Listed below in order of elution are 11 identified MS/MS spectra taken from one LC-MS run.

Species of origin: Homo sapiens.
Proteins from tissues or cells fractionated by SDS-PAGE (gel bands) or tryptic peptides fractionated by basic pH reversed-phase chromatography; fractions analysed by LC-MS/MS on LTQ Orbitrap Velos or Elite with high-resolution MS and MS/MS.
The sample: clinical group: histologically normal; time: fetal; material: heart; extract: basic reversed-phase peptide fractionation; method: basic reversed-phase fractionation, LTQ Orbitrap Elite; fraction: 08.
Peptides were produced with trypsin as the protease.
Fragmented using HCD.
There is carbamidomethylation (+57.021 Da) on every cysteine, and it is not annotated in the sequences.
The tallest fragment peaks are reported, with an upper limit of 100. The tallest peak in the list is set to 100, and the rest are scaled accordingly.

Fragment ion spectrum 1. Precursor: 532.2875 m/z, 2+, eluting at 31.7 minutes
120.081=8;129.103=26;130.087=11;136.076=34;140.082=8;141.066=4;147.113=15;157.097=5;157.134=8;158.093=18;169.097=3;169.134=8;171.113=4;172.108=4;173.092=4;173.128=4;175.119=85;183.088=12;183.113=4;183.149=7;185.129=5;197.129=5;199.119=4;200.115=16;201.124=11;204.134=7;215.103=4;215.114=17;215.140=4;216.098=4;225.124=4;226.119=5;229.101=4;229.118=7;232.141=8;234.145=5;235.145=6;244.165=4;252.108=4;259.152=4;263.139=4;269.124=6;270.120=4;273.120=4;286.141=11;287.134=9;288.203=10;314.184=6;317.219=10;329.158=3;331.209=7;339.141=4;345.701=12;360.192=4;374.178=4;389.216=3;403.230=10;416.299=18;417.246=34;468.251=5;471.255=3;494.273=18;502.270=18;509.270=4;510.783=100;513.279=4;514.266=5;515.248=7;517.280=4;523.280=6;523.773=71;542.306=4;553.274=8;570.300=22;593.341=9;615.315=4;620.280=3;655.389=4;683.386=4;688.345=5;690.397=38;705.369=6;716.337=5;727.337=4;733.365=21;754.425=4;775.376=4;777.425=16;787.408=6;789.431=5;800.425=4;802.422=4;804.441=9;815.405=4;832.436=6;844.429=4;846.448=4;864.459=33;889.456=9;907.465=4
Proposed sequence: [Carbamyl]-RSSPVYVGR (0.99)
Modifications: carbamylation on the N-terminus; Share of listed intensity explained: 53%; Order not shown by the fragments: none
Peak assignments:
129.103 internal VG-CO
136.076 imm(Y)
157.097 internal VG
158.093 y1-NH3
169.134 internal PV-CO
175.119 y1
197.129 internal PV
200.115 b1
215.114 y2-NH3
232.141 y2
235.145 internal VY-CO
259.152 a2
263.139 internal VY
270.120 b2-NH3
314.184 y3-NH3
331.209 y3
345.701 y6 2+
360.192 internal PVY
374.178 b3
389.216 y7 2+
494.273 y4
523.280 precursor-H2O 2+
523.773 precursor-NH3 2+
542.306 a5
553.274 b5-NH3
570.300 b5
593.341 y5
690.397 y6
705.369 a6
716.337 b6-NH3
733.365 b6
777.425 y7
804.441 a7
815.405 b7-NH3
832.436 b7
846.448 y8-H2O
864.459 y8
889.456 b8

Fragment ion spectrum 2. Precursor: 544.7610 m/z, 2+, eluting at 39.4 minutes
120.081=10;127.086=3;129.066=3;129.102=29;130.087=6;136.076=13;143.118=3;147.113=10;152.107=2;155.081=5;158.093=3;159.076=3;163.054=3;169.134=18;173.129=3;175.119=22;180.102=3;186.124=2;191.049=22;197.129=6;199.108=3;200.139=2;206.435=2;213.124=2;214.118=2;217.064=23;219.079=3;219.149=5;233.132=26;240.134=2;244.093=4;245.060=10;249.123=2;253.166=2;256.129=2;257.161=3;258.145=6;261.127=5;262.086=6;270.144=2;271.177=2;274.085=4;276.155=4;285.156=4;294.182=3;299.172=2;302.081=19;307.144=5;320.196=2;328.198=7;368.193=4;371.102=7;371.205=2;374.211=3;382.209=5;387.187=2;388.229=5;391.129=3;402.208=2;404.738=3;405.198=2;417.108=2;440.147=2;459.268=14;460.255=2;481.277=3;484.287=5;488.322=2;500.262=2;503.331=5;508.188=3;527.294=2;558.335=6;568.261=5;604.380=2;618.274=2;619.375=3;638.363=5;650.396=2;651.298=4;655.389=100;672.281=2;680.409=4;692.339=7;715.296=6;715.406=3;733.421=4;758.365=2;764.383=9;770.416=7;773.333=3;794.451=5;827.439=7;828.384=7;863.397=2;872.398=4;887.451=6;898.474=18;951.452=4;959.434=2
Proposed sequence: [Carbamyl]-M[Oxidation]AGDPVANVR (0.99)
Modifications: carbamylation on the N-terminus and oxidation on M1; Share of listed intensity explained: 38%; Order not shown by the fragments: N8-V9
Peak assignments:
158.093 y1-NH3
163.054 a1
175.119 y1
191.049 b1
244.093 internal AGD
257.161 y2-NH3
262.086 b2
285.156 internal VAN
328.198 y6 2+
371.205 y3-NH3
382.209 internal PVAN
388.229 y3
459.268 y4
481.277 internal PVANV
558.335 y5
638.363 y6-NH3
655.389 y6
770.416 y7
827.439 y8
898.474 y9

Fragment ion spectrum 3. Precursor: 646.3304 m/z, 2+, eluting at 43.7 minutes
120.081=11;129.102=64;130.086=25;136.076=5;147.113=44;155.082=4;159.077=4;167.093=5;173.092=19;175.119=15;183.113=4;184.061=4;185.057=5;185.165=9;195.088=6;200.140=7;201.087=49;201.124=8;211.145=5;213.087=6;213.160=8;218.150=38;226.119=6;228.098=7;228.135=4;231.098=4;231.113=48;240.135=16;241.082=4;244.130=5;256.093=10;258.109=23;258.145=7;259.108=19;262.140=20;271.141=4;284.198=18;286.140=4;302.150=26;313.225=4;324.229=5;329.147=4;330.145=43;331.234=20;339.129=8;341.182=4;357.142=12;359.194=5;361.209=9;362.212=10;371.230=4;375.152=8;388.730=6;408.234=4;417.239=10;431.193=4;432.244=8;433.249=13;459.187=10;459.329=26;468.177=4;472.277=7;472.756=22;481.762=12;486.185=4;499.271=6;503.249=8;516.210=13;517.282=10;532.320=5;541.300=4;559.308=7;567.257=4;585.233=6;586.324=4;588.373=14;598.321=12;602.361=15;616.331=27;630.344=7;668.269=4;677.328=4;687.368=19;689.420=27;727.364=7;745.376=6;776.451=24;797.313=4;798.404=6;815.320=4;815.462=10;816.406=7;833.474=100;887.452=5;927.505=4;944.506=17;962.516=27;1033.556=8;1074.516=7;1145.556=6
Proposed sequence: [Gln->pyro-Glu]-QFAEGSTEKLAK (0.99)
Modifications: cyclisation to pyroglutamate on the N-terminus; Share of listed intensity explained: 69%; Order not shown by the fragments: Q1-F2
Peak assignments:
120.081 imm(F)
129.102 y1-H2O
130.086 y1-NH3
147.113 y1
173.092 internal AE-CO
200.140 y2-H2O
201.087 internal AE
201.124 y2-NH3
213.087 internal TE-H2O
218.150 y2
231.098 internal TE
231.113 a2
240.135 internal EK-H2O
258.109 internal AEG
258.145 internal EK
259.108 b2
302.150 a3
313.225 y3-H2O
330.145 b3
331.234 y3
341.182 internal TEK-H2O
359.194 internal TEK
371.230 internal EKL
375.152 internal EGST
388.730 y7 2+
408.234 y8-H2O 2+
417.239 y8 2+
431.193 a4
459.187 b4
459.329 y4
472.277 internal TEKL
472.756 y9-H2O 2+
481.762 y9 2+
516.210 b5
517.282 y10 2+
585.233 b6-H2O
588.373 y5
689.420 y6
776.451 y7
815.320 b8-H2O
815.462 y8-H2O
833.474 y8
944.506 y9-H2O
962.516 y9
1033.556 y10
1074.516 b10
1145.556 b11

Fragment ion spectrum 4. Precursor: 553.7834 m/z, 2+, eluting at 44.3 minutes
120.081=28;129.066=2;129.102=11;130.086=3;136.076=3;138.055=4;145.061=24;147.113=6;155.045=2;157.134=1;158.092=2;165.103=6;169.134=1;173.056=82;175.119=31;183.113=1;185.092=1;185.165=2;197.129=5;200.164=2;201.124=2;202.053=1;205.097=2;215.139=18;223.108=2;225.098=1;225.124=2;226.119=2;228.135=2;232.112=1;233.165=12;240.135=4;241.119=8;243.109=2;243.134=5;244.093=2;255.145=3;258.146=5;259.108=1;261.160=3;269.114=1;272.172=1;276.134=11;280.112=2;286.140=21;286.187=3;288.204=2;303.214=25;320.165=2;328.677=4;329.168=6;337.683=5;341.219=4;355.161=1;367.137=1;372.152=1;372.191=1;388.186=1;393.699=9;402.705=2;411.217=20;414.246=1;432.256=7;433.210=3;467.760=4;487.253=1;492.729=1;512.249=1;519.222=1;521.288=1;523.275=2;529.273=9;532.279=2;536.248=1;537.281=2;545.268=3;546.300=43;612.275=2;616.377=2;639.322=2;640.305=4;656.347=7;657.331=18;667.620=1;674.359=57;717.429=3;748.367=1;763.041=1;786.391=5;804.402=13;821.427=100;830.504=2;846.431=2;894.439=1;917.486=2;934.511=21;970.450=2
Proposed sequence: [Carbamyl]-EIFQNEKR (0.99)
Modifications: carbamylation on the N-terminus; Share of listed intensity explained: 77%; Order not shown by the fragments: none
Peak assignments:
120.081 imm(F)
145.061 a1
158.092 y1-NH3
173.056 b1
175.119 y1
233.165 internal IF-CO
243.109 internal QN
244.093 internal NE
258.146 a2
261.160 internal IF
276.134 internal FQ
286.140 b2
286.187 y2-NH3
303.214 y2
328.677 y5-H2O 2+
329.168 y5-NH3 2+
337.683 y5 2+
372.152 internal QNE
372.191 internal NEK
402.705 y6-NH3 2+
411.217 y6 2+
414.246 y3-H2O
432.256 y3
433.210 b3
467.760 y7 2+
519.222 internal FQNE
529.273 y4-NH3
545.268 precursor-NH3 2+
546.300 y4
656.347 y5-H2O
657.331 y5-NH3
674.359 y5
804.402 y6-NH3
821.427 y6
917.486 y7-NH3
934.511 y7

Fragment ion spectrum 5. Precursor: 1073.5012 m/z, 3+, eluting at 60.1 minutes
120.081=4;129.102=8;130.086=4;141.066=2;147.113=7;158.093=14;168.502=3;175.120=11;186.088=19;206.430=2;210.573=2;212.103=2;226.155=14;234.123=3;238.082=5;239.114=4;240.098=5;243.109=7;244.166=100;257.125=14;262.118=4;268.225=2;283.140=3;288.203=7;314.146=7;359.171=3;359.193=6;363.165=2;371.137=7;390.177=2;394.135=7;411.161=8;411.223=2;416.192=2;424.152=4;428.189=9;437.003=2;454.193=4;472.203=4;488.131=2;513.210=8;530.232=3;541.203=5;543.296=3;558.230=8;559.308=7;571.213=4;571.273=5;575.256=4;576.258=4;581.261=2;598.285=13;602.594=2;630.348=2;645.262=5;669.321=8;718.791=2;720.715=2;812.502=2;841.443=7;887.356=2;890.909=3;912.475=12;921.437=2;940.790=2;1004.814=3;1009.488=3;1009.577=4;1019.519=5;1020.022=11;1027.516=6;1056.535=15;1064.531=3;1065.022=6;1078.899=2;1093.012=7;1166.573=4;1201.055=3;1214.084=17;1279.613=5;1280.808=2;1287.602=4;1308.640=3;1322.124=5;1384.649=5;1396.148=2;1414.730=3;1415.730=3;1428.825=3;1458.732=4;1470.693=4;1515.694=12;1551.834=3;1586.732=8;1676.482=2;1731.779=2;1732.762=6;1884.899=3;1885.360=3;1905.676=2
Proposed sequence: NAAGNFSEPSDSSGAITARDEIDAPNASLDPK picked at isotope +1 (0.90)
Modifications: none; Share of listed intensity explained: 56%; Order not shown by the fragments: N1-A2, S7-E8, P9-D11, S12-R19, D20-I22, P25-N26, S28-L29
Peak assignments:
120.081 imm(F)
129.102 y1-H2O
130.086 y1-NH3
147.113 y1
158.093 a2
186.088 b2
212.103 internal PN
226.155 y2-H2O
234.123 internal NF-CO
239.114 b3-H2O
240.098 b3-NH3
243.109 internal AGN
244.166 y2
257.125 b3
262.118 internal NF
283.140 internal APN
314.146 b4
359.193 y3
390.177 internal AGNF
411.161 b5-NH3
428.189 b5
558.230 b6-NH3
559.308 y5
575.256 b6
576.258 b6 M+1
598.285 internal PNASLD
630.348 y6
645.262 b7-NH3
841.443 y8
912.475 y9
1009.488 y10-H2O
1027.516 y10
1064.531 y21 2+
1214.084 y24 2+
1322.124 y26 2+
1384.649 y13

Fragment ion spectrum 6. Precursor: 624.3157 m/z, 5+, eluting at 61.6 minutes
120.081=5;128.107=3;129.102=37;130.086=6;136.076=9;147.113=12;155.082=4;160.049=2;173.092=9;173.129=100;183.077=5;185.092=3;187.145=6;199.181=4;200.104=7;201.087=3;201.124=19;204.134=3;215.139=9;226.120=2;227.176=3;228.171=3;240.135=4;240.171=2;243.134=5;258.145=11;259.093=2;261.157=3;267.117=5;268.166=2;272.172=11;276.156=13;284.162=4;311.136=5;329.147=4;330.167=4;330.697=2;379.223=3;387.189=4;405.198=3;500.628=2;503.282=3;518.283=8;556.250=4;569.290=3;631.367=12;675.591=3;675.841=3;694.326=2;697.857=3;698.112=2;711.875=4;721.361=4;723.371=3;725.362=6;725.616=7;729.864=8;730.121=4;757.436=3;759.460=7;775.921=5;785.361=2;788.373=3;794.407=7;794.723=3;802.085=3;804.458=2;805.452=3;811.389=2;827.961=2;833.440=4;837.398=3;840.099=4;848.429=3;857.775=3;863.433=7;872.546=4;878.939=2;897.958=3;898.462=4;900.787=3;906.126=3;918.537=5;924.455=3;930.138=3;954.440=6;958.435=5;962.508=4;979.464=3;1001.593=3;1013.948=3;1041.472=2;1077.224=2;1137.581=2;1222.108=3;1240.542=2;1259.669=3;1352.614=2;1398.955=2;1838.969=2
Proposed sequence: SLEAQADKYSTKEDKYEEEIKLLEEK picked at isotope +1 (0.85)
Modifications: none; Share of listed intensity explained: 61%; Order not shown by the fragments: S1-L2, A6-K8, Y9-K12
Peak assignments:
129.102 y1-H2O
130.086 y1-NH3
136.076 imm(Y)
147.113 y1
173.092 internal EA-CO
173.129 a2
183.077 internal EA-H2O
199.181 internal LL-CO
200.104 internal AQ
201.087 internal EA
201.124 b2
215.139 internal LE-CO
227.176 internal LL
243.134 internal LE
258.145 y2-H2O
259.093 internal EE
276.156 y2
311.136 internal EAQ-H2O
329.147 internal EAQ
330.167 b3
387.189 y3-H2O
405.198 y3
518.283 y4
631.367 y5
711.875 y11 2+
759.460 y6
775.921 y12 2+
833.440 y13 2+
863.433 y21 3+
872.546 y7
897.958 y14 2+
898.462 y14 2+ M+1
906.126 y22 3+
1001.593 y8
1137.581 y18 2+
1259.669 y10

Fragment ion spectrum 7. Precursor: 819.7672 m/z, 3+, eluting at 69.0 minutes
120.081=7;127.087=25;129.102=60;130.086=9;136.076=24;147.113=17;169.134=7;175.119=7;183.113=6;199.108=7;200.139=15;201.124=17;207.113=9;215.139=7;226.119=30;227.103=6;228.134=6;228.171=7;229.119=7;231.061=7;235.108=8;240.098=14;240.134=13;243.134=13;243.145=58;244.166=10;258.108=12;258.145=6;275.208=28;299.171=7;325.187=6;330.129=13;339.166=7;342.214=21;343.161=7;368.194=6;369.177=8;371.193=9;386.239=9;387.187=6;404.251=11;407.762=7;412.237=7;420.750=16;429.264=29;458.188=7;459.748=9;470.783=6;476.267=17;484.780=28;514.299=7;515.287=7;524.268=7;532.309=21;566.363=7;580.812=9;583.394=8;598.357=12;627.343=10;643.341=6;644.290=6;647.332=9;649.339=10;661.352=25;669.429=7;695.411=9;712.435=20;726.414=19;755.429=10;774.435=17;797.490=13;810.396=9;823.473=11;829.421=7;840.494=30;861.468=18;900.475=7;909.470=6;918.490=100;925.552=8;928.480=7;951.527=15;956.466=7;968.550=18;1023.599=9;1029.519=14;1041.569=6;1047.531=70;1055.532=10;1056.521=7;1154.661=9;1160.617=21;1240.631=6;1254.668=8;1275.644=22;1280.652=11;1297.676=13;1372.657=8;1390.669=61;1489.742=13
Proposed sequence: [Carbamyl]-AKVKLEQQVDDLEGSLEQEKK (0.99)
Modifications: carbamylation on the N-terminus; Share of listed intensity explained: 74%; Order not shown by the fragments: A1-K2, K4-L5
Peak assignments:
129.102 y1-H2O
130.086 y1-NH3
147.113 y1
183.113 internal SL-H2O
200.139 internal QV-CO
201.124 internal SL
215.139 internal LE-CO
226.119 b2-NH3
228.134 internal QV
228.171 internal KV
229.119 internal DL
231.061 internal DD
240.098 internal EQ-H2O
243.134 internal LE
243.145 b2
258.108 internal EQ
258.145 y4-NH3 2+
275.208 y2
325.187 b3-NH3
330.129 internal VDD
342.214 b3
343.161 internal QVD
371.193 internal LEQ
386.239 y3-H2O
387.187 internal LEGS
404.251 y3
412.237 b7-NH3 2+
420.750 b7 2+
458.188 internal QVDD
459.748 y8 2+
476.267 b8-NH3 2+
484.780 b8 2+
514.299 y4-H2O
515.287 y4-NH3
524.268 y9 2+
532.309 y4
566.363 b5-NH3
580.812 y10 2+
583.394 b5
643.341 y5-H2O
649.339 b11 2+
661.352 y5
695.411 b6-NH3
712.435 b6
774.435 y6
823.473 b7-NH3
840.494 b7
861.468 y7
900.475 y8-H2O
918.490 y8
951.527 b8-NH3
968.550 b8
1029.519 y9-H2O
1047.531 y9
1160.617 y10
1275.644 y11
1280.652 b11-NH3
1297.676 b11
1372.657 y12-H2O
1390.669 y12
1489.742 y13

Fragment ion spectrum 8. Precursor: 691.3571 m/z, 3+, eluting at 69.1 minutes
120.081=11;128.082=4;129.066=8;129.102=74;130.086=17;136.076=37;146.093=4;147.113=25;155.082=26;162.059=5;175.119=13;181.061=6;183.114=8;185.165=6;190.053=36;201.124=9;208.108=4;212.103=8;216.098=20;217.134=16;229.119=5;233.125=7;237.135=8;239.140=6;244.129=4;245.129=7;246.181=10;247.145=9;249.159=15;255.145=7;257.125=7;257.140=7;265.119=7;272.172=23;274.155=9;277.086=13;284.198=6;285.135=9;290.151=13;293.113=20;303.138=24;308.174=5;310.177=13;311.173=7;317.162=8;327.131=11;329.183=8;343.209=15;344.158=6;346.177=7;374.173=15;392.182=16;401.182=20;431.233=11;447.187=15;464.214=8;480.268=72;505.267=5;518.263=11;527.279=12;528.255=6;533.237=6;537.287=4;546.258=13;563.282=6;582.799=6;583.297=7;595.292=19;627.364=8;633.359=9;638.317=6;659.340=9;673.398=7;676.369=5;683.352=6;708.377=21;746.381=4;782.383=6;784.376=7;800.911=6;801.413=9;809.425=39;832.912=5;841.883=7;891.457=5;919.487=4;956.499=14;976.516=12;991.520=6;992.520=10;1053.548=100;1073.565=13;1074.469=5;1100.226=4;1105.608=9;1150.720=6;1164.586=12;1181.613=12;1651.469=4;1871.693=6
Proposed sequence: [Carbamyl]-KYEVLSQQPFTLDHAPR (0.99)
Modifications: carbamylation on the N-terminus; Share of listed intensity explained: 52%; Order not shown by the fragments: K1-E3, S6-Q7
Peak assignments:
120.081 imm(F)
136.076 imm(Y)
175.119 y1
183.114 internal LS-H2O
201.124 internal LS
216.098 internal SQ
217.134 internal PF-CO
229.119 internal EV
245.129 internal PF
255.145 y2-NH3
257.125 internal QQ
265.119 internal YE-CO
272.172 y2
293.113 internal YE
311.173 internal LSQ-H2O
317.162 b2-H2O
329.183 internal LSQ
343.209 y3
344.158 internal SQQ
346.177 y6-NH3 2+
374.173 internal YEV-H2O
392.182 internal YEV
447.187 b3-NH3
464.214 b3
480.268 y4
505.267 internal YEVL
527.279 y9 2+
546.258 b4-NH3
563.282 b4
582.799 y10-NH3 2+
583.297 y10-NH3 2+ M+1
595.292 y5
659.340 b5-NH3
676.369 b5
708.377 y6
746.381 b6-NH3
809.425 y7
891.457 b7
956.499 y8
1053.548 y9
1164.586 y10-NH3
1181.613 y10

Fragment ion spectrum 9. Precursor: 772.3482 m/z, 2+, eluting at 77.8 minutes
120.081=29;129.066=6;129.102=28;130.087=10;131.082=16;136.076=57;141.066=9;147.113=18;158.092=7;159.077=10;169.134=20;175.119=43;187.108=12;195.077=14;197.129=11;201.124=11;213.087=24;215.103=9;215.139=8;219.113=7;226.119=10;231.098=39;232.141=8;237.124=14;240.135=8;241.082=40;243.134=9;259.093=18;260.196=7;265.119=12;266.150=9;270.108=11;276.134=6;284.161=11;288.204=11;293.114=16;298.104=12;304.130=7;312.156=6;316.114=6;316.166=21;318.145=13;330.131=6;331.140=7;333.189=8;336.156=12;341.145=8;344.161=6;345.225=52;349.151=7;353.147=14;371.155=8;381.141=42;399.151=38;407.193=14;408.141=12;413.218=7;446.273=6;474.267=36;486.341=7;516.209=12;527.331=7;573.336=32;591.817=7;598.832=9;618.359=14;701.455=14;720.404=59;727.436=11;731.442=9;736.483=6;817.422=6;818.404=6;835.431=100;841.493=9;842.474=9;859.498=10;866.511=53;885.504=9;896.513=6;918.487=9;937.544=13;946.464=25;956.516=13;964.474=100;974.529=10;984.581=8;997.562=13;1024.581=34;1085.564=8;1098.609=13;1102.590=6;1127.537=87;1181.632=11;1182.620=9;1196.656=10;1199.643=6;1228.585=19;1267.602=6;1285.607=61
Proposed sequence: [Acetyl]-DTGTYEDFVEGLR (0.99)
Modifications: acetylation on the N-terminus; Share of listed intensity explained: 55%; Order not shown by the fragments: D1-T2
Peak assignments:
120.081 imm(F)
131.082 internal TG-CO
136.076 imm(Y)
141.066 internal TG-H2O
158.092 y1-NH3
159.077 internal TG
175.119 y1
231.098 a2
237.124 internal TY-CO
241.082 b2-H2O
259.093 b2
265.119 internal TY
288.204 y2
293.114 internal YE
298.104 b3-H2O
316.114 b3
345.225 y3
399.151 b4-H2O
408.141 internal YED
474.267 y4
573.336 y5
720.404 y6
817.422 y7-H2O
818.404 y7-NH3
835.431 y7
946.464 y8-H2O
964.474 y8
1127.537 y9
1228.585 y10
1267.602 y11-H2O
1285.607 y11

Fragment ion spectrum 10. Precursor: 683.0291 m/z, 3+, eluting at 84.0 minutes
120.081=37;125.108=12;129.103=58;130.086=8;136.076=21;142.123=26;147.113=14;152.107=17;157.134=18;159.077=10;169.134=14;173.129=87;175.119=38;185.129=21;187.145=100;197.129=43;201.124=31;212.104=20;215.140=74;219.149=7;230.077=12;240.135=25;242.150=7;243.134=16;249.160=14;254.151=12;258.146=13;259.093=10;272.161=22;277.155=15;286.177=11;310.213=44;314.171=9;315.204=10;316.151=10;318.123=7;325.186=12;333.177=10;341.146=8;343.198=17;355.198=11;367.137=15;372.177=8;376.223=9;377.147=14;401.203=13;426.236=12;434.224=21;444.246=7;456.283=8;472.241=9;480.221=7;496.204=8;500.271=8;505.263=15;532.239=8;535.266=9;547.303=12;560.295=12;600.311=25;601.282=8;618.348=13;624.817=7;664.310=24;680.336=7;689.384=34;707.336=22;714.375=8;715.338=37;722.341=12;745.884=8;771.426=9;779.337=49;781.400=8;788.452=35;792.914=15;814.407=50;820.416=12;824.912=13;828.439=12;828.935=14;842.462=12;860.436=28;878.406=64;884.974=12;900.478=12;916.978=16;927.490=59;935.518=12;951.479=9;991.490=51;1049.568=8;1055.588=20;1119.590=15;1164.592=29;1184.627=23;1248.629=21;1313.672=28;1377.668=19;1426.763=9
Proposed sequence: LTLASALEEKLVDENM[Oxidation]VR (0.99)
Modifications: oxidation on M16; Share of listed intensity explained: 53%; Order not shown by the fragments: L1-T2, N15-V17
Peak assignments:
175.119 y1
187.145 a2
197.129 b2-H2O
215.140 b2
254.151 internal LAS-H2O
272.161 internal LAS
286.177 internal TLA
310.213 b3-H2O
314.171 internal ALE
343.198 internal LASA
372.177 internal LEE
401.203 internal SALE
456.283 internal KLVD
500.271 internal LEEK
535.266 y4
560.295 y9 2+
600.311 y5-CH4SO
624.817 y10 2+
664.310 y5
680.336 y11-H2O 2+
715.338 y6-CH4SO
745.884 y12 2+
779.337 y6
781.400 y13 2+
792.914 y14-CH4SO 2+
814.407 y7-CH4SO
824.912 y14 2+
828.439 y15-CH4SO 2+
828.935 y15-CH4SO 2+ M+1
860.436 y15 2+
878.406 y7
884.974 y16-CH4SO 2+
916.978 y16 2+
927.490 y8-CH4SO
991.490 y8
1055.588 y9-CH4SO
1119.590 y9
1184.627 y10-CH4SO
1248.629 y10
1313.672 y11-CH4SO
1377.668 y11
1426.763 y12-CH4SO

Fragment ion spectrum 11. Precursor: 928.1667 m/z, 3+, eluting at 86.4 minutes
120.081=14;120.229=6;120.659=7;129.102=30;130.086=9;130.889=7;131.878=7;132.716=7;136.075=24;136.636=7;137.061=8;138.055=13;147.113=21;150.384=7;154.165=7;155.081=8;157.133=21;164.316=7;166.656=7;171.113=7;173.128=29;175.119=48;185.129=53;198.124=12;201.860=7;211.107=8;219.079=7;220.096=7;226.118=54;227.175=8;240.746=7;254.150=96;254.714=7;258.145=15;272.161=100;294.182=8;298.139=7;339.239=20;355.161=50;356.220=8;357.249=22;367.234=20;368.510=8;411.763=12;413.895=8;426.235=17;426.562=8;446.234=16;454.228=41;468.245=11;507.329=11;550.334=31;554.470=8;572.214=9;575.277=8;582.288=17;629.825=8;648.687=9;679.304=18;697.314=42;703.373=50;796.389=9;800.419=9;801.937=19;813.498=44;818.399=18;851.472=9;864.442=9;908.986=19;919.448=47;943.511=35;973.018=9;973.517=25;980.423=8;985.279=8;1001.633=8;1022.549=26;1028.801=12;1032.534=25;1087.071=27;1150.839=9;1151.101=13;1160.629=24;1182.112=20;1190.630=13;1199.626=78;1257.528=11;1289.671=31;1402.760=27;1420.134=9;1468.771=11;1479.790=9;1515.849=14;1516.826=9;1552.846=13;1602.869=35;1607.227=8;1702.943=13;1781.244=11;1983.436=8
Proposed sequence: IASLPQEVQDVSLLEKITDKEAAER (0.99)
Modifications: none; Share of listed intensity explained: 60%; Order not shown by the fragments: I1-A2, A22-E24
Peak assignments:
157.133 a2
175.119 y1
185.129 b2
198.124 internal PQ-CO
226.118 internal PQ
227.175 internal LL
254.150 b3-H2O
258.145 internal EK
272.161 b3
355.161 internal PQE
356.220 internal LLE
367.234 b4-H2O
426.235 internal SLPQ
446.234 y4
454.228 internal PQEV
468.245 internal LPQE
575.277 y5
582.288 internal PQEVQ
697.314 internal PQEVQD
703.373 y6
801.937 y14 2+
818.399 y7
851.472 y15 2+
908.986 y16 2+
919.448 y8
973.018 y17 2+
1022.549 y18 2+
1032.534 y9
1087.071 y19 2+
1151.101 y20 2+
1160.629 y10
1190.630 y21-H2O 2+
1199.626 y21 2+
1289.671 y11
1402.760 y12
1515.849 y13
1602.869 y14